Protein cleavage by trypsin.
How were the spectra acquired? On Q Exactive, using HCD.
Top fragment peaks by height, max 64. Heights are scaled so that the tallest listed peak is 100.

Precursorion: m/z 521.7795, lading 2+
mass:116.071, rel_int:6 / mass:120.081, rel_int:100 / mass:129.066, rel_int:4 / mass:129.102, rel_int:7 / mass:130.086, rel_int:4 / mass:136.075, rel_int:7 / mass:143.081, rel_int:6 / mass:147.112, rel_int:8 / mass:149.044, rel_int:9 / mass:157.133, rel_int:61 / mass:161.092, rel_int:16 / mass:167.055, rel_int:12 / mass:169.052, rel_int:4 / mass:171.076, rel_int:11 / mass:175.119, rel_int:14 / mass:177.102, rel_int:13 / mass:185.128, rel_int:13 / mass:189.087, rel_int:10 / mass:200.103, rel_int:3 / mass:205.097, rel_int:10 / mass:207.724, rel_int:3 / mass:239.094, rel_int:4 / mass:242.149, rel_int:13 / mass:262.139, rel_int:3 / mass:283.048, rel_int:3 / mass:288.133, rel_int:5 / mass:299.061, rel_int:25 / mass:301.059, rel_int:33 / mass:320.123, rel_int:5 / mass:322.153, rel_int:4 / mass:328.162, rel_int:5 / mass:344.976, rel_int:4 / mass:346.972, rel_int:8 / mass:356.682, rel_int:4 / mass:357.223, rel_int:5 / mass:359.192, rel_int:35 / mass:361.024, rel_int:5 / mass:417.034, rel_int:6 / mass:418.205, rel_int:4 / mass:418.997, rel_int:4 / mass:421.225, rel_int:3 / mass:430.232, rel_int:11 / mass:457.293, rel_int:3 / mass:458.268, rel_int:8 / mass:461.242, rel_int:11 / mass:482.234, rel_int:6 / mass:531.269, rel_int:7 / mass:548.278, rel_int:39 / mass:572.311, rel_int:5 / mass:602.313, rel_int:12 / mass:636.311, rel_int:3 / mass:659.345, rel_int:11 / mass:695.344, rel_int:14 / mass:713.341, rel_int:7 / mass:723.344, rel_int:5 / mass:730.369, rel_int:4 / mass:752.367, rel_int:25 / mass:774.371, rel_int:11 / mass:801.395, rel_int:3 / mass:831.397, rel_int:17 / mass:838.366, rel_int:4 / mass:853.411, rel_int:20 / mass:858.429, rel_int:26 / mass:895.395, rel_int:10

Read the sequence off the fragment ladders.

The precursor's neutral mass is 1041.544 Da, given m/z 521.7795 and charge 2+.

The y ladder begins at 19.018 (water plus a proton) and is read from the C-terminus:
y1 147.112: +128.094 = K
y2 262.139: +115.027 = D
y3 359.192: +97.053 = P
y4 430.232: +71.040 = A
y5 531.269: +101.037 = T
y6 602.313: +71.044 = A
y7 730.369: +128.056 = Q
y(n) 858.429: +128.060 = possibly Q, or A + G (order not shown)
Subtracting the last y ion from MH+: 184.12 = possibly A + L/I (order not shown)

In the b series, reading runs from the N-terminus and begins at a proton (1.007):
b2 185.128: +184.121 = possibly A + L/I (order not shown)
b3 242.149: +57.021 = G

From b 242.149, y 730.369 and the neutral mass: 71.04 = A

Putting the steps together: <gap 184.121>GAQATAPDK. This is not a full sequence.

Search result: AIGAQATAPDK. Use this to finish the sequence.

- AI: calculated 184.121, observed 184.121
Peptide mass: 1041.545 Da (calculated).

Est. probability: 0.99
Annotation: {"y1-H2O": 129.102, "y1-NH3": 130.086, "y1": 147.112, "a2": 157.133, "b2": 185.128, "b3": 242.149, "y2": 262.139, "internal-GAQA": 328.162, "y7-H2O 2+": 356.682, "y3": 359.192, "y4": 430.232, "y5": 531.269, "y6": 602.313, "y7-NH3": 713.341, "y7": 730.369, "y9": 858.429}